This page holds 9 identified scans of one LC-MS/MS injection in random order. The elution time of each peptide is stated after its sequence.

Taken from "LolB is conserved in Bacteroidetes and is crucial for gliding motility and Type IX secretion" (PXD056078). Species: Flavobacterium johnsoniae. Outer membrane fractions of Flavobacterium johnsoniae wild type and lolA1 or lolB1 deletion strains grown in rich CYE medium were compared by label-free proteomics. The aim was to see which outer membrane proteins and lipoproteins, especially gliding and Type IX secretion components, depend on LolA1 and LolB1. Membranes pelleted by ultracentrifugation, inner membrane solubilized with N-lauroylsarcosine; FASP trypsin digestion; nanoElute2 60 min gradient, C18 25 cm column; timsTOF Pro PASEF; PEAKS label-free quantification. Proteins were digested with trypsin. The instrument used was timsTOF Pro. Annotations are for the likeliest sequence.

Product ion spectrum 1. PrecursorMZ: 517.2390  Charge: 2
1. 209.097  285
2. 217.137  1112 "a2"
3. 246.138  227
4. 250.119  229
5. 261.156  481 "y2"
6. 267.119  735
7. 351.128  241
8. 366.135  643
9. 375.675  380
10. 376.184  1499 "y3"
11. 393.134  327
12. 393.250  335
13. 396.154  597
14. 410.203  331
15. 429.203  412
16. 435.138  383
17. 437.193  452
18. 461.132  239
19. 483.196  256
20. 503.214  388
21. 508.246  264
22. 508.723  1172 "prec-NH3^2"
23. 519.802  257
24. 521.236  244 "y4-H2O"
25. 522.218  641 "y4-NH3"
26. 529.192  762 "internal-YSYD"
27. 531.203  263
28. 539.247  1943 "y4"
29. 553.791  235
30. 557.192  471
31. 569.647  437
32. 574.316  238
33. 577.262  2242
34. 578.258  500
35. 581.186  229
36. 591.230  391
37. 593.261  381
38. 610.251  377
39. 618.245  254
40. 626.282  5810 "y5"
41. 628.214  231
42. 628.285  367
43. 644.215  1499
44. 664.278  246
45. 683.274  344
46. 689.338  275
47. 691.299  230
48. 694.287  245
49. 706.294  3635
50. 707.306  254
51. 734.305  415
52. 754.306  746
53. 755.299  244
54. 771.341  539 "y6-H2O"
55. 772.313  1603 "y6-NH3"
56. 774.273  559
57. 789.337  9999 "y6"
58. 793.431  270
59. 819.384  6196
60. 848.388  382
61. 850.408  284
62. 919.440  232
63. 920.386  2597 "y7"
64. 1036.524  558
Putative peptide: LMYSYDNK
Conf.: confident
Retention time: 20.8 min

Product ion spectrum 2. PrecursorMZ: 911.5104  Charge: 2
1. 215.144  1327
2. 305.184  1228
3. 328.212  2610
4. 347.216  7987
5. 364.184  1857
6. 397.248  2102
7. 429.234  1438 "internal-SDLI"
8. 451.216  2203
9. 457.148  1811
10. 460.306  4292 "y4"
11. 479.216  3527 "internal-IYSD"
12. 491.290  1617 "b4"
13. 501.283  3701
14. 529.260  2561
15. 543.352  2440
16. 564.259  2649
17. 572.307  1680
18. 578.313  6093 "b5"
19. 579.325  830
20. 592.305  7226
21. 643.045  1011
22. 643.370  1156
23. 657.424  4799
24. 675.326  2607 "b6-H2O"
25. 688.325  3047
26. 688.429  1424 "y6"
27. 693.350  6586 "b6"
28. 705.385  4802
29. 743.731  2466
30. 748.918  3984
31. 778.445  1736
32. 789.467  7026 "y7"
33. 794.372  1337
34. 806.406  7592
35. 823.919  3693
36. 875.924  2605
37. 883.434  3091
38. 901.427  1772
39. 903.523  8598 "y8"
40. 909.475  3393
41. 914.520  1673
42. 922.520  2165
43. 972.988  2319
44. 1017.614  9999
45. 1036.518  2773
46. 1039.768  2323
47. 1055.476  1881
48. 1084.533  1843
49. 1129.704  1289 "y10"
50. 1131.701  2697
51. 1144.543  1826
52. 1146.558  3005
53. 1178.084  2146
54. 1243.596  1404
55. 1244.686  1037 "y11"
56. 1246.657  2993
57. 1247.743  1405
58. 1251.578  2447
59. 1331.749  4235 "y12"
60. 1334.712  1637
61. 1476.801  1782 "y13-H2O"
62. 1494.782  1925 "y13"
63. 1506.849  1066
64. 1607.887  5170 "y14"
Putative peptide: TLIYSDLINTDILSIK
Conf.: confident
Retention time: 56.6 min

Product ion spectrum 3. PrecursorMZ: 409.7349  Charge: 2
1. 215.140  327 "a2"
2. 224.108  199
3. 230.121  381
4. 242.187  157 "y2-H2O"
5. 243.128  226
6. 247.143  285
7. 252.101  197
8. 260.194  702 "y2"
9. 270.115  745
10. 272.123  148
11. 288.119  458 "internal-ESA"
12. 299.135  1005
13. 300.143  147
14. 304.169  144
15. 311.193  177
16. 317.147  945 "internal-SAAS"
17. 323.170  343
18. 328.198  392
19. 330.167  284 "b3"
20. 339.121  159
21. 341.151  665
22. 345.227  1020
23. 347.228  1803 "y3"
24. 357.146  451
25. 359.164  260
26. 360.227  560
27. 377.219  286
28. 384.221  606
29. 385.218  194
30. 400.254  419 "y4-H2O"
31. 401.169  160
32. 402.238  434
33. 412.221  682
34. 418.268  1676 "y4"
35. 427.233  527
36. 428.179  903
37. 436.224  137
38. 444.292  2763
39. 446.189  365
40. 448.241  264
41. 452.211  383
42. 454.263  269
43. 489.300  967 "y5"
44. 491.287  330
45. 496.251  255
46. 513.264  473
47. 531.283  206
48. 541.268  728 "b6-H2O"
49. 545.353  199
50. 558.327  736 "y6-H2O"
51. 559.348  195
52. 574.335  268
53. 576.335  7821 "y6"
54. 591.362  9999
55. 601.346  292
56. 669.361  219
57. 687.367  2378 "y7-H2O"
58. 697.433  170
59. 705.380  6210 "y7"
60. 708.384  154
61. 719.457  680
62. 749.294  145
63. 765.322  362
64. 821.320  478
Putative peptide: IESAASLK
Conf.: confident
Retention time: 15.1 min

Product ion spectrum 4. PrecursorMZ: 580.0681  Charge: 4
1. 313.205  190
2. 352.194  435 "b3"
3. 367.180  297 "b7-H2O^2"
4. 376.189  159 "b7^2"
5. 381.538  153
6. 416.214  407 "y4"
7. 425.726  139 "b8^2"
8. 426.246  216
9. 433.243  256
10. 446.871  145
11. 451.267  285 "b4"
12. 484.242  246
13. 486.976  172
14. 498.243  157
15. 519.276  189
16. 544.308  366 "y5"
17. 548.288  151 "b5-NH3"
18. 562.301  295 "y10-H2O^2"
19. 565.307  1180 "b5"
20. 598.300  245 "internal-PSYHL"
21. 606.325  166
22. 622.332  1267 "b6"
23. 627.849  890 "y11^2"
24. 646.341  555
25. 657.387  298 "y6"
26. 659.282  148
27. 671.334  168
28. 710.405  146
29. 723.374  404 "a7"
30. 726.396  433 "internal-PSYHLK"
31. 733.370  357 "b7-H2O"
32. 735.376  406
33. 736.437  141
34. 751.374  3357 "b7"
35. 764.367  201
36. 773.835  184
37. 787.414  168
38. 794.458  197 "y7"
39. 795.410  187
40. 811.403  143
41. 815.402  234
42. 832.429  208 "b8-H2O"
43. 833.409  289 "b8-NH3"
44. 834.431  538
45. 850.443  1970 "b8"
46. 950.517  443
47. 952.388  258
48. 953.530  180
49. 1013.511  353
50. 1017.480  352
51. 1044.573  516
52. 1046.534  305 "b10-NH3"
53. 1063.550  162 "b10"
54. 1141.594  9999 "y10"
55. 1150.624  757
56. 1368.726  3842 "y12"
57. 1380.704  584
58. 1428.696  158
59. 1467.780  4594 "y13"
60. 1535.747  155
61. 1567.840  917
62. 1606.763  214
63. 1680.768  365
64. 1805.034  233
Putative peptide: HITVNGEVVNIPSYHLKPGDK
Conf.: confident
Retention time: 31.8 min

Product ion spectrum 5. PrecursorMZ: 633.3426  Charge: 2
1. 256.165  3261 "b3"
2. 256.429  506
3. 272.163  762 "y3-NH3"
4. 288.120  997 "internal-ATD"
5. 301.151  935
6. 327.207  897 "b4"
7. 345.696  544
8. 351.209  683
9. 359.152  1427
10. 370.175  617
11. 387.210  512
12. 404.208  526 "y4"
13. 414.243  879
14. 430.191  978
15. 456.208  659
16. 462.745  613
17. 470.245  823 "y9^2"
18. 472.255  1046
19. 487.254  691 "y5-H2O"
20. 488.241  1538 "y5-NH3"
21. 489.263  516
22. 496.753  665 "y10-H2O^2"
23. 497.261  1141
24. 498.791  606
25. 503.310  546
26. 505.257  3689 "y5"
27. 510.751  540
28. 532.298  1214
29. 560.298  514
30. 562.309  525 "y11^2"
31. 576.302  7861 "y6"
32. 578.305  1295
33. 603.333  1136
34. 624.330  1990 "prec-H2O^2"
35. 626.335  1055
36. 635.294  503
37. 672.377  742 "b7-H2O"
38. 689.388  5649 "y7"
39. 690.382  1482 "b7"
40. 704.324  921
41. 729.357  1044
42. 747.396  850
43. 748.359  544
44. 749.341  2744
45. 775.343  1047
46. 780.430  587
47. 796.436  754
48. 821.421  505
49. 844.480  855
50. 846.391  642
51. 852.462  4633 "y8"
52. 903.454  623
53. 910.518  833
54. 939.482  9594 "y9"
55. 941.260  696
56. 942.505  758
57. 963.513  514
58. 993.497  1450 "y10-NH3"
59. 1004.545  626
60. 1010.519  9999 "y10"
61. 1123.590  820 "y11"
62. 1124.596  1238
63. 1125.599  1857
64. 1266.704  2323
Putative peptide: AALASYLATDAAK
Conf.: confident
Retention time: 33.1 min

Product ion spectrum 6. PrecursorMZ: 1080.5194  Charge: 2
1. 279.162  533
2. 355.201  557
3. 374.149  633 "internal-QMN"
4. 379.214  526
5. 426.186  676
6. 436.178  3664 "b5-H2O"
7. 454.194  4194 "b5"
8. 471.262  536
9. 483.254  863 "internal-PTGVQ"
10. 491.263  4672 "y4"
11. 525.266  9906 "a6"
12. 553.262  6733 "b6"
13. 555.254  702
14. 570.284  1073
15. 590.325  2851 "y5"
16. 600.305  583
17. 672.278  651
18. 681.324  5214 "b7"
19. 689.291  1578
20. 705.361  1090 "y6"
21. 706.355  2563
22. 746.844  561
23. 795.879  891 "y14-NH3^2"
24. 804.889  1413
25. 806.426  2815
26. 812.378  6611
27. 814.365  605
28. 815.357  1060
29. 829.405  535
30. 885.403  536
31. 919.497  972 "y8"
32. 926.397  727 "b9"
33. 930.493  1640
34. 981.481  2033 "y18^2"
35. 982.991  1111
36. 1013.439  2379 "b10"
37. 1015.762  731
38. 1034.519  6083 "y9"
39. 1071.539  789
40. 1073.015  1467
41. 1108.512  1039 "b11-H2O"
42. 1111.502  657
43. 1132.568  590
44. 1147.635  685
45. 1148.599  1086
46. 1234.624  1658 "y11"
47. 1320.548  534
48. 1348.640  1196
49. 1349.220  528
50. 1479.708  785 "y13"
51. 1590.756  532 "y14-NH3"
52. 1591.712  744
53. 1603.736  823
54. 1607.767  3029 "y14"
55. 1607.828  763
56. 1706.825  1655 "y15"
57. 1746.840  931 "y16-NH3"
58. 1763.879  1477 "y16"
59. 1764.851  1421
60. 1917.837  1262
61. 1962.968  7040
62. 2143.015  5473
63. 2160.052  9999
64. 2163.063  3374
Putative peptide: [Gln->pyro-Glu]-QSPTGVQMNSIDLTDVNVMK
Conf.: confident
Retention time: 49.0 min

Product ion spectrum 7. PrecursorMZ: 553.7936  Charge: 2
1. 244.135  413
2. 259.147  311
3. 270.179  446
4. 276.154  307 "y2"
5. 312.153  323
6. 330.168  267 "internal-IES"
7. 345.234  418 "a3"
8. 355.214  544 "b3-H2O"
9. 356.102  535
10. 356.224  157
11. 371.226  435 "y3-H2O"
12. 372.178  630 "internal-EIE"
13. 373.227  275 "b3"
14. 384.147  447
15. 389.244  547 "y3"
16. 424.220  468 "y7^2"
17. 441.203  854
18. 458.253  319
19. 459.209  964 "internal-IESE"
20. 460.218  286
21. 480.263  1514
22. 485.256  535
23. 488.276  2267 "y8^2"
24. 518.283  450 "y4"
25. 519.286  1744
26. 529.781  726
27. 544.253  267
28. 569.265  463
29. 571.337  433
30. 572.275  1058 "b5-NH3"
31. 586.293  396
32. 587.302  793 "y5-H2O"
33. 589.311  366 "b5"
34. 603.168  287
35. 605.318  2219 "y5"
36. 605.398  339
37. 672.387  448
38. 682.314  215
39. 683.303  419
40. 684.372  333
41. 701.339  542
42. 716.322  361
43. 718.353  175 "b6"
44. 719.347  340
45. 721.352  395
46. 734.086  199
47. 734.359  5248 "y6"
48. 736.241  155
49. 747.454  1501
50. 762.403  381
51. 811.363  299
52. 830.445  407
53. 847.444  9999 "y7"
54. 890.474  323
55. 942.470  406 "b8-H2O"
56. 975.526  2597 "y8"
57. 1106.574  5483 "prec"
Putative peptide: MKIESEIEK
Conf.: confident
Retention time: 19.0 min

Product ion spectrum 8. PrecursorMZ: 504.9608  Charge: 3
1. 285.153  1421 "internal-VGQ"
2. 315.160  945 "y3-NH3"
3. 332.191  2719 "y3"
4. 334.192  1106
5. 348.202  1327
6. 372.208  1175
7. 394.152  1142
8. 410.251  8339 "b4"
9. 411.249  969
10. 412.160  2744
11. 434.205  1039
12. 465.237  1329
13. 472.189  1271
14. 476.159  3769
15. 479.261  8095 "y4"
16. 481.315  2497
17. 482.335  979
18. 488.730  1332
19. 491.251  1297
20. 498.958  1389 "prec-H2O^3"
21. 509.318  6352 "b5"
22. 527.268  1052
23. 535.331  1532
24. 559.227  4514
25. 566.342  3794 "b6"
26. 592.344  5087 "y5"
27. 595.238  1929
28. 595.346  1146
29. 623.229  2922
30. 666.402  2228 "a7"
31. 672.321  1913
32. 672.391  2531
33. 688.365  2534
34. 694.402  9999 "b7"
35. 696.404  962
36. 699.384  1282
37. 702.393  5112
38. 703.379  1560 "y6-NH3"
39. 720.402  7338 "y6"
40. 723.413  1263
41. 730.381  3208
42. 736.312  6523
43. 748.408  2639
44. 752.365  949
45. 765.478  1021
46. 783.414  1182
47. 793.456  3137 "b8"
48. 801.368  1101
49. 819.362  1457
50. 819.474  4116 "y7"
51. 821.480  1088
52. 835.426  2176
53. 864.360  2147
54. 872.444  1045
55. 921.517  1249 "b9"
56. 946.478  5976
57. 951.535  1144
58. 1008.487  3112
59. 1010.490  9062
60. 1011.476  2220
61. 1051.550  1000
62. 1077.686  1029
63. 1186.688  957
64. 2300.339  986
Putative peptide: RVPGVGQVQIFGQK
Conf.: confident
Retention time: 33.0 min

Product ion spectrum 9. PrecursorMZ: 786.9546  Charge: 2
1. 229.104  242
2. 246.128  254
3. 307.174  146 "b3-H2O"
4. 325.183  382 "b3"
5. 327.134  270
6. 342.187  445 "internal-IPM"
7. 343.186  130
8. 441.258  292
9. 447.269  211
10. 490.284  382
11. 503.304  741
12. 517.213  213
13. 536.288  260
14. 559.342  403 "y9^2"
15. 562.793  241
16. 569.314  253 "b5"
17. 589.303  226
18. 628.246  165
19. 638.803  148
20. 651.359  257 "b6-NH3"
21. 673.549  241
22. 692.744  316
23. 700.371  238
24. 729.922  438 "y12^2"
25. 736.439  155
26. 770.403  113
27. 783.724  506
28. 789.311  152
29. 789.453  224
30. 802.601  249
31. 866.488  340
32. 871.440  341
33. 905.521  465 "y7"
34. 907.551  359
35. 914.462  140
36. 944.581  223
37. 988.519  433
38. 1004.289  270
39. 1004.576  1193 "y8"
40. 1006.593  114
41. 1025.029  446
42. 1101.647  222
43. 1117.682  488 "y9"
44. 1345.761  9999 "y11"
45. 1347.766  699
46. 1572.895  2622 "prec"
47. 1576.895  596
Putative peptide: NIPMIVFINKLDR
Conf.: confident
Retention time: 49.4 min